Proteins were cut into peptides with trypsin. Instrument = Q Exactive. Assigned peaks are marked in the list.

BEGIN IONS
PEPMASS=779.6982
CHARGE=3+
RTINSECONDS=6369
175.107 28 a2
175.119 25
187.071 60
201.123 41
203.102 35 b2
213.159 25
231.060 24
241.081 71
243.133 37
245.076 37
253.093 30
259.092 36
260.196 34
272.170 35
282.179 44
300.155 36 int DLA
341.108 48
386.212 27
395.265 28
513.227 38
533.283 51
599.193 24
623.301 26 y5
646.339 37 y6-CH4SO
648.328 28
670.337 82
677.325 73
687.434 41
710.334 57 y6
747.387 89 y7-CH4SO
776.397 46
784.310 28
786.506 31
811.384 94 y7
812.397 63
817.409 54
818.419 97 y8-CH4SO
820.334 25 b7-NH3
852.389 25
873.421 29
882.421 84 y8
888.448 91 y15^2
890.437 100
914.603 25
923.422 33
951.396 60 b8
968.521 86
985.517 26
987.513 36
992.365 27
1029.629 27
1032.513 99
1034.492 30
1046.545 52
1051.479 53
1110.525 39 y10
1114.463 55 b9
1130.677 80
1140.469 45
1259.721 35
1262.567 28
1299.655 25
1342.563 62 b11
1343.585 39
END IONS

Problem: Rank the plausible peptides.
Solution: TTDEDKFNYLDLATSSM(ox)LEK
Estimated probability: 99%

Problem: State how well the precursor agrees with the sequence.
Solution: theoretical_mz=779.6983; error=-0.1 ppm.

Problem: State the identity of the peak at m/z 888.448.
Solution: Identity of m/z 888.448: y15^2 - the last 15 residues (KFNYLDLATSSMLEK), charge 2+.

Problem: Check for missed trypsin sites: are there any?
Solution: 1 missed: after K6.

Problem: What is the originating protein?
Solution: Eukaryotic translation initiation factor 3 subunit H (MEDL_46888, A0A8S3TZM4), residues 197 to 216.